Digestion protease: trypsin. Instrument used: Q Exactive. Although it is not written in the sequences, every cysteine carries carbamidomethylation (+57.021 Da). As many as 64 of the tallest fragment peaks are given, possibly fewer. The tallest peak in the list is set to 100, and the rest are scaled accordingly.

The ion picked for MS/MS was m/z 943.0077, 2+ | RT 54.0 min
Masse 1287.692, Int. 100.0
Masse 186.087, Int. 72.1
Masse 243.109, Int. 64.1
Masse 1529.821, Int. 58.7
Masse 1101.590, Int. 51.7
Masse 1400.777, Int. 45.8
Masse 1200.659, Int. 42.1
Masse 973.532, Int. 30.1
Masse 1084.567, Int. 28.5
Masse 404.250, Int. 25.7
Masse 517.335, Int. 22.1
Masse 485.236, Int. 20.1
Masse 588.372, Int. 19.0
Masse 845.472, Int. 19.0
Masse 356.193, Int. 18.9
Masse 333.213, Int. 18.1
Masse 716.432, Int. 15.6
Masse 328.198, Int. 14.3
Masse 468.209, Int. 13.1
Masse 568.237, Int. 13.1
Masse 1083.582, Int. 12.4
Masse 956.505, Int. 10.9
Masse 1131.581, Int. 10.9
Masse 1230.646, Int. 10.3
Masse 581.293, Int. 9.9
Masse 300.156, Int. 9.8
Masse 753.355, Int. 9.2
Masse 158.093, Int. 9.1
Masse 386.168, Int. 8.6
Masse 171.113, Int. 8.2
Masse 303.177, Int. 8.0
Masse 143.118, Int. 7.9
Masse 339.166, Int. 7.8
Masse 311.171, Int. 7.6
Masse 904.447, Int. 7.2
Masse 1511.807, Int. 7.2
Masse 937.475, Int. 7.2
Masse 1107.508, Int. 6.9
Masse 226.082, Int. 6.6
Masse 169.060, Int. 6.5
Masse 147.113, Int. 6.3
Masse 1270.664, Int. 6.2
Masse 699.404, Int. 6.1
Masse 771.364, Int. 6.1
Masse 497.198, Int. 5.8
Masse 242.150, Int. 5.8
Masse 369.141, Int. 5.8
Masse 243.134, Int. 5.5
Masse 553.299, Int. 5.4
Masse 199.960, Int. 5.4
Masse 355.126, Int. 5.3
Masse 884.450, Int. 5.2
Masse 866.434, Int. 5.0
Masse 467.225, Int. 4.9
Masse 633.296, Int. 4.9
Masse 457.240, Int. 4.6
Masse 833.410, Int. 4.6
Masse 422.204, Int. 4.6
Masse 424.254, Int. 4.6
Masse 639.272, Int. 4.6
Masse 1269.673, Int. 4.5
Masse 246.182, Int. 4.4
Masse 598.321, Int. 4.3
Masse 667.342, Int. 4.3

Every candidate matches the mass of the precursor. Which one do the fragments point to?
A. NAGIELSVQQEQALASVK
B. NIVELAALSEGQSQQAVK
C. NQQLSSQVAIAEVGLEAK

A
How many b and y ions does each candidate match? 19 for A, 2 for B and 2 for C.

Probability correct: 0.99
Explained peaks: internal GI-CO (143.118) | y(1) (147.113) | a(2) (158.093) | b(2)-NH3 (169.060) | internal GI (171.113) | b(2) (186.087) | b(3)-NH3 (226.082) | internal AGI (242.150) | b(3) (243.109) | internal IE (243.134) | y(2) (246.182) | internal GIE (300.156) | a(4) (328.198) | y(3) (333.213) | b(4)-NH3 (339.166) | b(4) (356.193) | internal QQE (386.168) | y(4) (404.250) | a(5) (457.240) | b(5)-H2O (467.225) | b(5)-NH3 (468.209) | b(5) (485.236) | y(5) (517.335) | b(6)-NH3 (581.293) | y(6) (588.372) | b(6) (598.321) | b(7)-H2O (667.342) | y(7)-NH3 (699.404) | y(7) (716.432) | y(8) (845.472) | y(9)-NH3 (956.505) | y(9) (973.532) | y(10)-H2O (1083.582) | y(10)-NH3 (1084.567) | y(10) (1101.590) | y(11) (1200.659) | y(12)-H2O (1269.673) | y(12)-NH3 (1270.664) | y(12) (1287.692) | y(13) (1400.777) | y(14)-H2O (1511.807) | y(14) (1529.821)